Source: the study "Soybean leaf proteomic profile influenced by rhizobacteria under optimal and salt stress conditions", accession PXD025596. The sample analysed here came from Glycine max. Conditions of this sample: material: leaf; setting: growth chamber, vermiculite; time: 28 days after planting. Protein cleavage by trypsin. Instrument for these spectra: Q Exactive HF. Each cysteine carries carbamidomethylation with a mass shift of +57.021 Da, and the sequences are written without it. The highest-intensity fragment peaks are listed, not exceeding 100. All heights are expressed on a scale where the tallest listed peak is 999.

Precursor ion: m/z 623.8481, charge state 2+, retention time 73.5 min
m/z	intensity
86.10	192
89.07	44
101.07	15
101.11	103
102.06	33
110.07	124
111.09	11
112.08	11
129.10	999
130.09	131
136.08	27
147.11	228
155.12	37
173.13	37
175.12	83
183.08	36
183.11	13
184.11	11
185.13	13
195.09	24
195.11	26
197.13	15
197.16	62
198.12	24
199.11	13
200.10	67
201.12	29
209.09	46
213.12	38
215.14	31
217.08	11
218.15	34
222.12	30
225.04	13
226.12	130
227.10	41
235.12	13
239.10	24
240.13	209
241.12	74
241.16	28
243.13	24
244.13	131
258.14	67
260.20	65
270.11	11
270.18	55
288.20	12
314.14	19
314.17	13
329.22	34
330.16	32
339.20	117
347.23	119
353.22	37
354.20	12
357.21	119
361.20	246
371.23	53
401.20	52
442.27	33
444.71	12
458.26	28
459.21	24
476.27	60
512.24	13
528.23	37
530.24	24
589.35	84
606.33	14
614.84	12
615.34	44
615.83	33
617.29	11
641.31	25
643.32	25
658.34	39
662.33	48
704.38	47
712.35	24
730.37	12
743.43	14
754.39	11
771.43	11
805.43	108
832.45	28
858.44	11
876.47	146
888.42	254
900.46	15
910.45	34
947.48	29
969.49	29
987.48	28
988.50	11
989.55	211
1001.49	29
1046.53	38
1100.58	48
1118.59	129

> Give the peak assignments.
m/z 147.11: y1 +K
m/z 260.20: y2 +L
m/z 347.23: y3 +S
m/z 476.27: y4 +E
m/z 589.35: y5 +I
m/z 704.38: y6 +D
m/z 805.43: y7 +T
m/z 876.47: y8 +A
m/z 989.55: y9 +L
m/z 1118.59: y10 +E
m/z 258.14: b2 +KE
m/z 371.23: b3 +L
m/z 442.27: b4 +A
m/z 658.34: b6 +TD
m/z 771.43: b7 +I
m/z 900.46: b8 +E
m/z 1100.58: b10 +SL
m/z 129.10: y1-H2O
m/z 130.09: y1-NH3
m/z 329.22: y3-H2O
m/z 458.26: y4-H2O
m/z 240.13: b2-H2O
m/z 241.12: b2-NH3
m/z 353.22: b3-H2O
m/z 354.20: b3-NH3
m/z 641.31: b6-NH3
m/z 969.49: b9-H2O
m/z 101.11: a1
m/z 743.43: a7
m/z 614.84: precursor-H2O++
m/z 615.34: precursor-NH3++
m/z 314.17: int(ELA)
m/z 330.16: int(TDI)
m/z 401.20: int(LATD)
m/z 459.21: int(TDIE)
m/z 86.10: immonium L/I
m/z 102.06: immonium E

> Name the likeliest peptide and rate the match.
KELATDIESLK
P(correct): 0.99
Other possibilities: nothing close

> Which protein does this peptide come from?
Cyanobacterial aminoacyl-tRNA synthetase CAAD domain-containing protein (LOC100775367, I1MKN8), residues 146 to 156; it is shared, with other genes numbering 2.

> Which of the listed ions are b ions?
b2, b3, b4, b6, b7, b8 and b10.